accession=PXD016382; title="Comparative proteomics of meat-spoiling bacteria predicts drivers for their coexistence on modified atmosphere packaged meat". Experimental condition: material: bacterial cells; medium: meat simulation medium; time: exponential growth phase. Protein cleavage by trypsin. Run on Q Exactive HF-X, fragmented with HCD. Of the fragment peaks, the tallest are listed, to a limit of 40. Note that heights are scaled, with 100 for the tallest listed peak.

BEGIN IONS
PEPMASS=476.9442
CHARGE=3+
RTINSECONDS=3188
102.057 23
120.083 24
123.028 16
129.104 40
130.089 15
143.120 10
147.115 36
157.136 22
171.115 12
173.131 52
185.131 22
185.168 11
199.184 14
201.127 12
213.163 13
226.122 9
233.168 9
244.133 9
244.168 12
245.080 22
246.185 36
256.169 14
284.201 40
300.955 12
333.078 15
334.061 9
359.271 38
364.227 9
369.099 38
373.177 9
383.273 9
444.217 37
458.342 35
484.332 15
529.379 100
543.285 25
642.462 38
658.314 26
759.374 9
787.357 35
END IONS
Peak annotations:
102.057  E immonium
129.104  y_1-H2O
130.089  y_1-NH3
143.120  internal-AV-CO
147.115  y_1
157.136  internal-LA-CO
171.115  internal-AV
185.131  internal-LA
185.168  internal-VL-CO
213.163  internal-VL
226.122  b_2-H2O
244.133  b_2
245.080  internal-DE
246.185  y_2
284.201  internal-LAV
359.271  y_3
373.177  b_3
383.273  internal-AVLV
444.217  b_4
458.342  y_4
529.379  y_5
543.285  b_5
642.462  y_6
658.314  b_6
787.357  b_7
Leading candidate: DKEAVDELAVLVK
ID confidence: 99%
Other possibilities: none
Mods: none | Precursor error: +16.5 ppm | Cleavages seen: 11 of 12 | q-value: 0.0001 | Neutral mass: 1427.811 Da | Residues whose order the peaks leave open: D1-K2